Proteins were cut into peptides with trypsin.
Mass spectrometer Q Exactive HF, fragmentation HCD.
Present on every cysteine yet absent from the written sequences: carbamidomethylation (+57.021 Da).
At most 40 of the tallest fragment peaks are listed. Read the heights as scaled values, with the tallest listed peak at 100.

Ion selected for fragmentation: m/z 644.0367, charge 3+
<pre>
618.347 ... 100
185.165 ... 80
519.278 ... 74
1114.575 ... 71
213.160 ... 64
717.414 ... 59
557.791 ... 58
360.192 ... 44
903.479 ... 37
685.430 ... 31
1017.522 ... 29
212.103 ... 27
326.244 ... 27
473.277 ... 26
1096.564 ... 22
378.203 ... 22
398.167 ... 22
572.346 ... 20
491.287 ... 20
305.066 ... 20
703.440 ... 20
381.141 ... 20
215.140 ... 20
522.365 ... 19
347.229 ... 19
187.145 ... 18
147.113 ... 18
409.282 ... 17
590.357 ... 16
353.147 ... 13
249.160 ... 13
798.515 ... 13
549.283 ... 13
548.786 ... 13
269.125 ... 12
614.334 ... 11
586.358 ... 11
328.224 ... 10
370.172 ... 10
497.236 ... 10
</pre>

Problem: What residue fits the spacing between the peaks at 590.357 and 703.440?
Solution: Spacing 113.083 -> leucine or isoleucine (L/I), residue mass 113.084.

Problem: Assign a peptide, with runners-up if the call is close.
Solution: LVLYTILPNGEVVGDTVK (prob. 0.99)

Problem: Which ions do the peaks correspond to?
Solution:
| m/z | ion |
|---|---|
| 147.113 | y1 |
| 347.229 | y3 |
| 519.278 | y5 |
| 618.347 | y6 |
| 717.414 | y7 |
| 903.479 | y9 |
| 1017.522 | y10 |
| 1114.575 | y11 |
| 557.791 | y11 2+ |
| 614.334 | y12 2+ |
| 213.160 | b2 |
| 326.244 | b3 |
| 590.357 | b5 |
| 703.440 | b6 |
| 1096.564 | y11-H2O |
| 548.786 | y11-H2O 2+ |
| 549.283 | y11-NH3 2+ |
| 572.346 | b5-H2O |
| 685.430 | b6-H2O |
| 798.515 | b7-H2O |
| 185.165 | a2 |
| 187.145 | internal TI-CO |
| 212.103 | internal PN |
| 215.140 | internal TI |
| 269.125 | internal PNG |
| 328.224 | internal TIL |
| 360.192 | internal LYT-H2O |
| 378.203 | internal LYT |
| 398.167 | internal PNGE |
| 491.287 | internal LYTI |
| 497.236 | internal PNGEV |

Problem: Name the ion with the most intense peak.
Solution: For m/z 618.347, the assignment is y6: the last 6 residues (VGDTVK), charge 1+.

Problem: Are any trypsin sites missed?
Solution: None were missed.